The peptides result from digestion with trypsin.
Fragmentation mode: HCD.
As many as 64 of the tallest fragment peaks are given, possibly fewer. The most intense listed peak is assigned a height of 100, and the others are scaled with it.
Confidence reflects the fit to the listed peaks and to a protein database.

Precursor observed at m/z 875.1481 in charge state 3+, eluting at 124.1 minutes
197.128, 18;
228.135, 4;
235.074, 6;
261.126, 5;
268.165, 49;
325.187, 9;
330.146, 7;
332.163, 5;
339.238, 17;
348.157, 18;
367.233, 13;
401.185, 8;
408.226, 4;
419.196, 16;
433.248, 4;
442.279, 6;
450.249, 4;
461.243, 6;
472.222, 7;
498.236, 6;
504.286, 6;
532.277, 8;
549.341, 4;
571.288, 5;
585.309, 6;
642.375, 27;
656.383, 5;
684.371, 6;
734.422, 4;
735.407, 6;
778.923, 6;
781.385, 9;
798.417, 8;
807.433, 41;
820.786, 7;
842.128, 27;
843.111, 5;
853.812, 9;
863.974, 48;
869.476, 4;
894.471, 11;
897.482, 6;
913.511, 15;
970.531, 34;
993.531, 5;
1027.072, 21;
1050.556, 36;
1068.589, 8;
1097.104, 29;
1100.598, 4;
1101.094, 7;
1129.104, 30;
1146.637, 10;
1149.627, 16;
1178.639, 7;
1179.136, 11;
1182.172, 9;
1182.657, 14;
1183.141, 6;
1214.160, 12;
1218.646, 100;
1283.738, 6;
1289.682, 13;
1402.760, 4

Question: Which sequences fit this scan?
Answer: VPAVGM(+15.99)LNVIGSADGELATTLRPVAR
Reliability: almost certain
Next best: none

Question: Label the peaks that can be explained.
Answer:
- b2, 197.13
- internal LN, 228.14
- internal M(+15.99)L, 261.13
- b3, 268.17
- internal PAVG, 325.19
- a4, 339.24
- b4, 367.23
- y4, 442.28
- internal PAVGM(+15.99), 472.22
- y10 2+, 549.34
- b6, 571.29
- internal PAVGM(+15.99)L, 585.31
- y12 2+, 642.38
- a7, 656.38
- b7, 684.37
- b8-CH4SO, 734.42
- y14 2+, 735.41
- y15 2+, 778.92
- b8-NH3, 781.39
- b8, 798.42
- y16 2+, 807.43
- y25 3+, 842.13
- prec-CH4SO 3+, 853.81
- y17 2+, 863.97
- prec-NH3 3+, 869.48
- b9, 897.48
- y18 2+, 913.51
- y19 2+, 970.53
- y20 2+, 1027.07
- b11-NH3, 1050.56
- y21-CH4SO 2+, 1068.59
- y22-CH4SO 2+, 1097.10
- y21 2+, 1100.60
- y21 2+ M+1, 1101.09
- y22 2+, 1129.10
- y23-CH4SO 2+, 1146.64
- y23 2+, 1178.64
- y23 2+ M+1, 1179.14
- y24 2+, 1214.16
- y12, 1283.74